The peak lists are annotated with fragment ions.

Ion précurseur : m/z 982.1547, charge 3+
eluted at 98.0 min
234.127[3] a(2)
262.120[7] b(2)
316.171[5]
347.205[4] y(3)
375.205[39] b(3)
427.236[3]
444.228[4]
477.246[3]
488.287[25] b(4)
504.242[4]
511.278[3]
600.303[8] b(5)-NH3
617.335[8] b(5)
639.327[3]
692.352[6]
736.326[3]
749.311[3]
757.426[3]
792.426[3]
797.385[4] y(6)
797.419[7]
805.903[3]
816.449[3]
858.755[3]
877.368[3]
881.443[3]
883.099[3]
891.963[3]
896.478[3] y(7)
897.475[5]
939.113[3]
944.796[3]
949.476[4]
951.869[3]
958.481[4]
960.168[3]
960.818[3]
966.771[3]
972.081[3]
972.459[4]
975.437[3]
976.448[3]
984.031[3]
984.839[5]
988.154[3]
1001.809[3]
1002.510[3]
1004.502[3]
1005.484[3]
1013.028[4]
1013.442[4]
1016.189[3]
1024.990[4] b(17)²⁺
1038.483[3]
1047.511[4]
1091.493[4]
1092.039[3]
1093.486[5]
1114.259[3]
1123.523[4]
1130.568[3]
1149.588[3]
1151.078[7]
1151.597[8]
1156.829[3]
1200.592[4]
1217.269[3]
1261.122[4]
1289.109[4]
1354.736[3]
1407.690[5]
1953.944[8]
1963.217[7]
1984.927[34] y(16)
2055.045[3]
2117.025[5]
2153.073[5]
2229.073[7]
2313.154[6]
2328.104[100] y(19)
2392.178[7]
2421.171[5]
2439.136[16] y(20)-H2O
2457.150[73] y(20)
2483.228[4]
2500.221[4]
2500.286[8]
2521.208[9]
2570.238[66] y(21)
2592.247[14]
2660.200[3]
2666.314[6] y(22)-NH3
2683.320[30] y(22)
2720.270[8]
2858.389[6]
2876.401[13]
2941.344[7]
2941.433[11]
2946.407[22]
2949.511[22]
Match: NFLIEPFVPHSQAEEFYVC(pam)IYATR
Match probability: 0.90
Modified residues: propionamide on C19
Molecular formula: C138H198N32O38S
Precursor mass error: +5.3 ppm
Share of listed intensity explained: 52%
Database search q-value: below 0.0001
From protein: ATP-citrate synthase (ACLY, P53396)
Organism: Homo sapiens
Precursor neutral mass: 2943.442 Da

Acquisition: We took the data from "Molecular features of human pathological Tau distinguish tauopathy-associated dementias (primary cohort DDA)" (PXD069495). The biological source of the sample is Homo sapiens. Sample details: material: cerebral cortex; clinical group: Alzheimer disease; extract: sarkosyl-insoluble fraction. Proteolysis: trypsin. Tandem mass spectra were obtained on timsTOF Pro.